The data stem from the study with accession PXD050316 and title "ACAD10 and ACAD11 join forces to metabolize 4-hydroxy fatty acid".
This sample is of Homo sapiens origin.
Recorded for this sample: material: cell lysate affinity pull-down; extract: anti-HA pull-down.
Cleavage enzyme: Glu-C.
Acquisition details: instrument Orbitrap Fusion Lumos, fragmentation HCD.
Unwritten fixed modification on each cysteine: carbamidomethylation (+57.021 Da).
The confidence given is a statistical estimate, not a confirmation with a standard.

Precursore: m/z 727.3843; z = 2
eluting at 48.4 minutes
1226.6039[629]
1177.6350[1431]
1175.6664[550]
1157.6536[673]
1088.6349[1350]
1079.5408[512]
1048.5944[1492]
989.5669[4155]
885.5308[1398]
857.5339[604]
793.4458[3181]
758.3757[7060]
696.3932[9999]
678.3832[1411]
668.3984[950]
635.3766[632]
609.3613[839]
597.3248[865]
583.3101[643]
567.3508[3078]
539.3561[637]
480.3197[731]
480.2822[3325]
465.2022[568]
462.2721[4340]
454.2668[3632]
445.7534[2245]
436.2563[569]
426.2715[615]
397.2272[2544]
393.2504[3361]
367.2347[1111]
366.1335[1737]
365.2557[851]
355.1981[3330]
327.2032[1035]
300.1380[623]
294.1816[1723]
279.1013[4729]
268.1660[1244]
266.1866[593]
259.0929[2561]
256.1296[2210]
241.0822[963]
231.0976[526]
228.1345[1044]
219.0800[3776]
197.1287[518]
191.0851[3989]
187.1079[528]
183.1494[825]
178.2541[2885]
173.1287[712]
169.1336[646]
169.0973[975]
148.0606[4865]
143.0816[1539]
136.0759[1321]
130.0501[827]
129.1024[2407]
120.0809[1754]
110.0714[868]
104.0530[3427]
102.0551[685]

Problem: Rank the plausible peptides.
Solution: SPAVVLEPPVVSME, near certain, 99%

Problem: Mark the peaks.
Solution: 148.0606 = y1+ | 279.1013 = y2+ | 366.1335 = y3+ | 465.2022 = y4+ | 758.3757 = y7+ | 256.1296 = b3+ | 355.1981 = b4+ | 454.2668 = b5+ | 567.3508 = b6+ | 696.3932 = b7+ | 793.4458 = b8+ | 989.5669 = b10+ | 1088.6349 = b11+ | 1175.6664 = b12+ | 130.0501 = y1-H2O+ | 436.2563 = b5-H2O+ | 678.3832 = b7-H2O+ | 1157.6536 = b12-H2O+ | 228.1345 = a3+ | 327.2032 = a4+ | 426.2715 = a5+ | 539.3561 = a6+ | 668.3984 = a7+ | 169.0973 = PA internal | 169.1336 = PV-CO internal | 187.1079 = VS internal | 191.0851 = SM-CO internal | 197.1287 = PV internal | 219.0800 = SM internal | 268.1660 = PAV internal | 294.1816 = PPV internal | 367.2347 = PAVV internal | 393.2504 = PPVV internal | 480.2822 = PPVVS internal | 480.3197 = PAVVL internal | 609.3613 = PAVVLE internal | 102.0551 = imm. E | 104.0530 = imm. M

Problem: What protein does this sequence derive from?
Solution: Protein SON (SON, P18583), residues 182 to 195.

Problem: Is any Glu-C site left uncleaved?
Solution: No missed cleavages.

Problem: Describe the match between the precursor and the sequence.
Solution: The calculated m/z equals 727.3840; accordingly, the error equals +0.4 ppm.

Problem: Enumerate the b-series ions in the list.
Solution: b3, b4, b5, b6, b7, b8, b10, b11 and b12.